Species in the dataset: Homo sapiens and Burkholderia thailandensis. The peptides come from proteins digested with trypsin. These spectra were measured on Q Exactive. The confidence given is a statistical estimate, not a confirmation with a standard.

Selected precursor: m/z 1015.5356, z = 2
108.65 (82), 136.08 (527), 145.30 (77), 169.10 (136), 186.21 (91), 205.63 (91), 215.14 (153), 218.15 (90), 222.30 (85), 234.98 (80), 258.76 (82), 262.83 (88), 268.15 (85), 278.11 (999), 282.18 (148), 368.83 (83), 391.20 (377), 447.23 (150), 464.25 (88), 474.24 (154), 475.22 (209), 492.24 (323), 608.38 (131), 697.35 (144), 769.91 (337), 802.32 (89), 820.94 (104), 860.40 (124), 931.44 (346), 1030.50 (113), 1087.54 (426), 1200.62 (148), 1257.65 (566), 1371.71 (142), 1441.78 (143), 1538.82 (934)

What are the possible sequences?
{"YNLTPALGLGVAYTYTNAK": 0.99}

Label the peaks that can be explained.
136.08: imm. Y, 169.10: internal PA, 215.14: internal LT, 218.15: y2, 278.11: b2, 282.18: internal PAL, 391.20: b3, 464.25: a4, 474.24: b4-18, 475.22: b4-17, 492.24: b4, 697.35: y6, 769.91: y15^2+, 931.44: y8, 1087.54: y10, 1200.62: y11, 1257.65: y12, 1441.78: y14, 1538.82: y15

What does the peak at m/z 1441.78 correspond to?
m/z: 1441.78 | Ion: y14 | Description: the last 14 residues (ALGLGVAYTYTNAK), charge 1+